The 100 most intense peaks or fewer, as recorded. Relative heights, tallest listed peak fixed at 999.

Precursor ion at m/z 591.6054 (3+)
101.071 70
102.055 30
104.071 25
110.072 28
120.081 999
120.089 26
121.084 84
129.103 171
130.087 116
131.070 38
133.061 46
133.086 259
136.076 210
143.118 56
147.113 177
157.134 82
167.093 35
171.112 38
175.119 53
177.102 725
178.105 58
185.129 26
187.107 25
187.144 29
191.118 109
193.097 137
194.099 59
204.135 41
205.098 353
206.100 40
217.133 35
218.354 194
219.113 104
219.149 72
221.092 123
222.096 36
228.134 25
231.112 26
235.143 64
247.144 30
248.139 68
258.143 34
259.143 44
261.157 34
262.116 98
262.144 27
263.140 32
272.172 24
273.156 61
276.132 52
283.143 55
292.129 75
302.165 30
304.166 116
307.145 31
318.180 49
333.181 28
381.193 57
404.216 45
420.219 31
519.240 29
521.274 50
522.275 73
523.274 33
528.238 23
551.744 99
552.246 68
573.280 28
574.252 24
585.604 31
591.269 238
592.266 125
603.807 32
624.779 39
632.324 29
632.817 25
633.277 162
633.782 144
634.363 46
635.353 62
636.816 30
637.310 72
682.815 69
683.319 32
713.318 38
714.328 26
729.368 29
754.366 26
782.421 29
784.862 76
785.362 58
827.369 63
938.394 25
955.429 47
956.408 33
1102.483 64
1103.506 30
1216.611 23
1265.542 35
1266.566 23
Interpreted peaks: 101.071 = Q immonium, 110.072 = H immonium, 120.081 = F immonium, 121.084 = F immonium 13C, 129.103 = y1-H2O, 130.087 = y1-NH3, 136.076 = Y immonium, 147.113 = y1, 167.093 = y3^2+, 177.102 = a2, 178.105 = a2 13C, 205.098 = b2, 206.100 = b2 13C, 219.149 = internal FV-CO, 235.143 = internal VY-CO, 247.144 = internal FV, 248.139 = internal FQ-CO, 262.116 = b3, 262.144 = y2, 263.140 = internal VY, 276.132 = internal FQ, 304.166 = internal GFV, 333.181 = y3, 404.216 = y4, 519.240 = y5, 551.744 = y9^2+, 552.246 = y9^2+ 13C, 585.604 = prec-H2O^3+, 624.779 = y10-NH3^2+, 633.277 = y10^2+, 633.782 = y10^2+ 13C, 682.815 = y11^2+, 683.319 = y11^2+ 13C, 713.318 = y6, 784.862 = y13^2+, 785.362 = y13^2+ 13C, 827.369 = y7, 938.394 = y8-NH3, 955.429 = y8, 1102.483 = y9, 1265.542 = y10
Possible peptides:
1. GFGFVYFQNH(+57.02)DAADK - probable, 90%
Elemental formula: C82H109N21O24; Calculated monoisotopic mass: 1771.7954 Da; Precursor mass error: -0.6 ppm; Share of listed intensity explained: 59%; Bond coverage: 13 of 14; Organism: Homo sapiens

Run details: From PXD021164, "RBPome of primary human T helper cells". The sample comes from Homo sapiens. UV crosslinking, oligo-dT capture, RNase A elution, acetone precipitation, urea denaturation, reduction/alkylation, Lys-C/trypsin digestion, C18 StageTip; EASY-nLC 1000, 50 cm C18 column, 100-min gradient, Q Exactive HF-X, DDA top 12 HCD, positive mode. Recorded for this sample: material: CD4+ T helper cells (TH0 culture); treatment: UV crosslinking; extract: oligo-dT RNA interactome capture eluate, RNase treated. Proteins were digested with trypsin. Method used for fragmentation: HCD.